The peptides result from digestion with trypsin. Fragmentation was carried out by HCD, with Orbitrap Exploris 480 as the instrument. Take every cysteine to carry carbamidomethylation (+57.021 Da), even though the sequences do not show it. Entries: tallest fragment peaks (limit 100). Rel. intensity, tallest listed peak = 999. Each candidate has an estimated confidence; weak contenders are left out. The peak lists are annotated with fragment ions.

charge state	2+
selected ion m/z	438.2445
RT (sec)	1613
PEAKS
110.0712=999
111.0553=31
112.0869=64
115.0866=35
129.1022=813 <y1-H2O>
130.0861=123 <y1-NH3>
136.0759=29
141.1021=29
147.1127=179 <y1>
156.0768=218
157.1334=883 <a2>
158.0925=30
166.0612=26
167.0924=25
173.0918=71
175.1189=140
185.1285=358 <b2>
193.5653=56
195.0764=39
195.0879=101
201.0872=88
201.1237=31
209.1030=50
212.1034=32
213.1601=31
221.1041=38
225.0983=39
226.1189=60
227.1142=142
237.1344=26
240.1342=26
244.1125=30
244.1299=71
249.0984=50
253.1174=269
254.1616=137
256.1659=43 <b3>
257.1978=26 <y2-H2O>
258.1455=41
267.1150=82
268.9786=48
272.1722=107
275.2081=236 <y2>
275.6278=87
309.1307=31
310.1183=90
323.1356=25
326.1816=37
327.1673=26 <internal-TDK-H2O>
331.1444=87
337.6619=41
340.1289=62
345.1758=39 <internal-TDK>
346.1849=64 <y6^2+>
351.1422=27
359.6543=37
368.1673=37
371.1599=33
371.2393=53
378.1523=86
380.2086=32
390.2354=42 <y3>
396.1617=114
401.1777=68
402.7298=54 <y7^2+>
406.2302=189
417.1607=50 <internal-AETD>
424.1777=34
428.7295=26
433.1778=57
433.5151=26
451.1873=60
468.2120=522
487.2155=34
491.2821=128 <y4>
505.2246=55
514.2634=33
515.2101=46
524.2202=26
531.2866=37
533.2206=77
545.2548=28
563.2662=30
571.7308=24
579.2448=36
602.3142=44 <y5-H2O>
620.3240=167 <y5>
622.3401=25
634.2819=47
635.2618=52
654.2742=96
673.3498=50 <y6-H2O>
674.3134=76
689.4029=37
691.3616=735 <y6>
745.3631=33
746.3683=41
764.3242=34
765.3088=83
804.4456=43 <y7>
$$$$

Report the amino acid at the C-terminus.
K, that is, lysine.

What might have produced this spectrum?
  ALAETDKK | 99%